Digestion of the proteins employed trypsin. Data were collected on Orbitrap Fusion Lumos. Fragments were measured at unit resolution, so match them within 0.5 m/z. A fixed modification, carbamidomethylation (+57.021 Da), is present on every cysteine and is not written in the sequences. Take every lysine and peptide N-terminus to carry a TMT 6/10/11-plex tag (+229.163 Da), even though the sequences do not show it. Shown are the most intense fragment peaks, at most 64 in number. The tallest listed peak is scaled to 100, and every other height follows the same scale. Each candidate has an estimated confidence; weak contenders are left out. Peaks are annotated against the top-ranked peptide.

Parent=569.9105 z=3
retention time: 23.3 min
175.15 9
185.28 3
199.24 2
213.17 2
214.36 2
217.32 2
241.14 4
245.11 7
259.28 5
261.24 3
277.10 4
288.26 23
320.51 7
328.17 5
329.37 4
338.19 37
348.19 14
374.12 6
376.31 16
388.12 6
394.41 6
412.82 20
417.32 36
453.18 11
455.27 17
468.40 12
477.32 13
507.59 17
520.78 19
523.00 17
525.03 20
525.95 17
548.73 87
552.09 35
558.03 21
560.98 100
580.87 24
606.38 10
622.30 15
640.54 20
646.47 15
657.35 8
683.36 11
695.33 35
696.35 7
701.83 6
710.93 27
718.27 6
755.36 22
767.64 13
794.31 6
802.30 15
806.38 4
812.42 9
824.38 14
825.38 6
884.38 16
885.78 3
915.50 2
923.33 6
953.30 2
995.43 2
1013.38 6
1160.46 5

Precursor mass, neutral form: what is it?
By the relation M = (m/z − 1.00728) × 3, M is 1706.710 Da.

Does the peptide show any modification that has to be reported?
Yes. To be listed: phosphorylation on S2 and oxidation on M8.

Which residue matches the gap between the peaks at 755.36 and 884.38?
The difference is 129.02, which corresponds to glutamate (E), residue mass 129.04.

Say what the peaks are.
y1 (175.15), y2 (288.26), y3 (417.32), y5 (695.33), y5++ (348.19), y6 (824.38), y6++ (412.82), y7++ (477.32), b5 (755.36), b6 (884.38), b7 (1013.38), b7++ (507.59), b8 (1160.46), b8++ (580.87), b9++ (646.47), b10++ (710.93), b11++ (767.64), y6-H2O (806.38), y7-H2O++ (468.40), b3-H3PO4 (455.27), b4-H2O (622.30), b5-H3PO4 (657.35), b7-H3PO4 (915.50), b7-H2O (995.43), b10-H2O++ (701.83), b11-H3PO4++ (718.27), a1 (259.28), y5 isotope (696.35), y6 isotope (825.38)

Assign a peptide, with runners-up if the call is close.
GS[+79.9663]VSDEEM[+15.9949]MELR
Confidence: highly likely, 85%
Not ruled out: GSVS[+79.9663]DEEM[+15.9949]MELR - less likely, 10%
The doubt is over which residue is modified.

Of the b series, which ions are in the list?
b5, b6, b7, b8, b9, b10 and b11.

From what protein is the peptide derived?
Plastin-2 (LCP1, P13796), residues 4 to 15.

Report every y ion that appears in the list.
y1, y2, y3, y5, y6 and y7.

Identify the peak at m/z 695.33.
The peak at m/z 695.33 belongs to y5, i.e. the last 5 residues (MMELR), charge 1+.